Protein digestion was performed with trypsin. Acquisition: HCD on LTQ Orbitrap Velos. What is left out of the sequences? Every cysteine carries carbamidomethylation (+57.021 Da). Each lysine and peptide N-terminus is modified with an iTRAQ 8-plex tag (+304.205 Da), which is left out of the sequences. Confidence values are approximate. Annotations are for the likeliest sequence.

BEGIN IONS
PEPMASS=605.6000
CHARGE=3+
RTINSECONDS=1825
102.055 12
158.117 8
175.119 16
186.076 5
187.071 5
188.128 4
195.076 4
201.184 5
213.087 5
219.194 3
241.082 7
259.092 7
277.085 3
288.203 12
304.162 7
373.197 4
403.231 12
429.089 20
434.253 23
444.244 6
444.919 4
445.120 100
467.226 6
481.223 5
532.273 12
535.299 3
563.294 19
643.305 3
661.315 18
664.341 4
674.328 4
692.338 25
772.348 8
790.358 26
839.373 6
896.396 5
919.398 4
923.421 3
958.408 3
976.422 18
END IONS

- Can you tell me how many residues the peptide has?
  12 residues in total.

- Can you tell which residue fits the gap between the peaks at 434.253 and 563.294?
  It works out to 129.041, which fits glutamate (E) (residue mass 129.043).

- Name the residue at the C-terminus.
  R, that is, arginine.

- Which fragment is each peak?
  * 102.055 = imm(E)
* 175.119 = y1
* 187.071 = GE internal
* 241.082 = EE-H2O internal
* 259.092 = EE internal
* 277.085 = EM[Oxidation] internal
* 304.162 = y2
* 403.231 = y3
* 434.253 = b1
* 532.273 = y4
* 535.299 = a2
* 563.294 = b2
* 643.305 = y5-H2O
* 661.315 = y5
* 664.341 = a3
* 674.328 = b3-H2O
* 692.338 = b3
* 772.348 = y6-H2O
* 790.358 = y6
* 839.373 = b4
* 896.396 = b5
* 919.398 = y7
* 958.408 = y8-H2O
* 976.422 = y8

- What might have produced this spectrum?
  EEEM[Oxidation]GEEEEVER
How sure: confident, 99%

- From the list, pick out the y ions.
  y1, y2, y3, y4, y5, y6, y7 and y8.

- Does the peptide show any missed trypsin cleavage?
  No, none.

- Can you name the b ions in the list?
  b1, b2, b3, b4 and b5.

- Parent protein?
  Chromodomain-helicase-DNA-binding protein 4 (Chd4, E9PU01, Rattus norvegicus), residues 1289 to 1300.